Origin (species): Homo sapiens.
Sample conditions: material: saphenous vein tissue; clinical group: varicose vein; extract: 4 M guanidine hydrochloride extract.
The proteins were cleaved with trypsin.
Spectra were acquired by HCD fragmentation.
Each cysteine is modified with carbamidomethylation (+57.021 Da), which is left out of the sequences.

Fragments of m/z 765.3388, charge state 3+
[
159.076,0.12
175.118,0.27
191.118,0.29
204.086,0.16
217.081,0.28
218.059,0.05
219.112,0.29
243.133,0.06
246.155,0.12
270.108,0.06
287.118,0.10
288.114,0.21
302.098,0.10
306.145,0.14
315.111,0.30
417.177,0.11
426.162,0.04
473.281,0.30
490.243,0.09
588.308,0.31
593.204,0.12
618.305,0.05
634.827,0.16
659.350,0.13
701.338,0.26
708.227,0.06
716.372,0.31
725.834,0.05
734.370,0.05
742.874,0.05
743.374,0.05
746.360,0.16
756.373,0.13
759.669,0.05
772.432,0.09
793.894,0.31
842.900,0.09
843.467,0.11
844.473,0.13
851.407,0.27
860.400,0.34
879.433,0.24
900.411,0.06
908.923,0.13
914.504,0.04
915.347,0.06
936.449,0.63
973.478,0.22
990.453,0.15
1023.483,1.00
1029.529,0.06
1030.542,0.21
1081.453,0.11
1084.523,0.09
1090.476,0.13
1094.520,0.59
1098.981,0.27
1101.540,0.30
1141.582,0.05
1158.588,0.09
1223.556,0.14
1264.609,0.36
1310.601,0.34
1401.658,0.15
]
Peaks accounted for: 175.118 y1, 490.243 y3, 618.305 y4, 746.360 y5, 860.400 y6, 973.478 y7, 1101.540 y8, 1264.609 y9, 1401.658 y10, 701.338 y10^2+, 793.894 y12^2+, 851.407 y13^2+, 908.923 y14^2+, 990.453 y15^2+, 1098.981 y17^2+, 315.111 b3, 593.204 b5, 708.227 b6, 1084.523 y8-17, 756.373 y11-18^2+, 842.900 y13-17^2+, 900.411 y14-17^2+, 1090.476 y17-17^2+, 287.118 a3, 759.669 precursor-17^3+
Suggested sequence: PGCYDN(+0.98)GKHYQINQQWER
Estimated probability: 0.99
Theoretical neutral mass: 2292.9971 Da
Precursor mass error: -1.1 ppm
Bond coverage: 14 of 17
Observed mass: 2292.995 Da
Stretches of unproven order: G2-C3, G7-K8, W16-E17